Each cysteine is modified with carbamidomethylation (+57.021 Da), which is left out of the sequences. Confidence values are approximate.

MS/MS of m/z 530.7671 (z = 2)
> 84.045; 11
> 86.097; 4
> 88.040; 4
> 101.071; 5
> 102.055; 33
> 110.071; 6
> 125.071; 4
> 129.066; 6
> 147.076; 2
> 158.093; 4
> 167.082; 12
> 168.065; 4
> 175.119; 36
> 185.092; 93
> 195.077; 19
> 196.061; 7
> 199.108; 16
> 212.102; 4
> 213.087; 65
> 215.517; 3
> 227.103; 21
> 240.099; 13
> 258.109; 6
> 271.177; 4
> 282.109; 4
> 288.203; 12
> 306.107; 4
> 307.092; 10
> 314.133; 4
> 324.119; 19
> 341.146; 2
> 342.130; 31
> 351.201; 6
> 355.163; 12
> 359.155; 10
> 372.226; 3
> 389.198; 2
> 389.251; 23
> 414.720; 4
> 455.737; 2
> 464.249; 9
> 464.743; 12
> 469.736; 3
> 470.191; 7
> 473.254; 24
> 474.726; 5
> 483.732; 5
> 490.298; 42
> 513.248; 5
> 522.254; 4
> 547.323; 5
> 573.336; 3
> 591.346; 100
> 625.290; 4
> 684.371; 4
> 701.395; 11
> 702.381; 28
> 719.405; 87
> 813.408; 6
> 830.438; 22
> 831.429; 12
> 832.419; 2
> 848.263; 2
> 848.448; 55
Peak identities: y1 175.12; y2 288.20; y3 389.25; y4 490.30; y5 591.35; y6 719.41; y7 848.45; y8++ 473.25; b2 213.09; b3 342.13; b4 470.19; y1-NH3 158.09; y2-NH3 271.18; y3-NH3 372.23; y5-H2O 573.34; y6-H2O 701.40; y6-NH3 702.38; y6-H2O++ 351.20; y7-H2O 830.44; y8-H2O++ 464.25; y8-NH3++ 464.74; b2-H2O 195.08; b3-H2O 324.12; a1 88.04; a2 185.09; a3 314.13; precursor-NH3++ 522.25; int PE-CO 199.11; int PE 227.10; int EQ-H2O 240.10; int EQ 258.11; int EQT-H2O 341.15; int PEQ 355.16; int EQT 359.16; E-H2O immonium 84.05; L/I immonium 86.10; Q immonium 101.07; E immonium 102.06
Best candidate: DPEQTTTLR
Chance of being right: 0.99
Other contenders: none close
Calculated mass: 1059.5197 Da
Precursor error: -0.0 ppm
Bond coverage: 8 of 8
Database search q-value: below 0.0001
Protein match: Chaperone protein HtpG (htpG, Q0RIP0)
Location: 423-431
Taxon: Frankia alni
Observed mass: 1059.520 Da
Residues the ladder does not order: none

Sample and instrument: Sample species: Frankia alni ACN14a. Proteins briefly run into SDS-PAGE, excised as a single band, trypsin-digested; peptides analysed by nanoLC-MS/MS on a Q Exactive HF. Conditions of this sample: strain: ACN14a. Protein cleavage by trypsin.